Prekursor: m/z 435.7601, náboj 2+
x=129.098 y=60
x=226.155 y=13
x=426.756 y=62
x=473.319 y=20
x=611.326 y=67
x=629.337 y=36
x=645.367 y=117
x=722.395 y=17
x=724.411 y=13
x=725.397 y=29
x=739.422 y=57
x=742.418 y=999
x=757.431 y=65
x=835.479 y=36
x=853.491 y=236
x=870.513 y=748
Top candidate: KPGDRGKL [0.98]
Elemental formula: C37H67N13O11; Backbone bonds with an ion: 5 of 7; Organism: Homo sapiens; Measured neutral mass: 869.506 Da
What each peak is: {"b2": 226.155, "precursor-H2O(2+)": 426.756, "y4": 473.319, "b6": 611.326, "y6": 645.367, "b7-NH3": 722.395, "y7-H2O": 724.411, "y7-NH3": 725.397, "b7": 739.422, "y7": 742.418, "precursor": 870.513}

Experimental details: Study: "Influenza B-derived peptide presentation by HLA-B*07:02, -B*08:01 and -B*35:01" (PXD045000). The specimen is from Homo sapiens. The sample: strain: C1R.B*07:02; material: B-lymphoblastoid cells; genotype: transfected with HLA-B*07:02; treatment: uninfected; extract: HLA class I peptides immunopurified with W6/32 antibody; fraction: pool 6. There was no protease digestion in this experiment. Mass spectrometer: Q Exactive.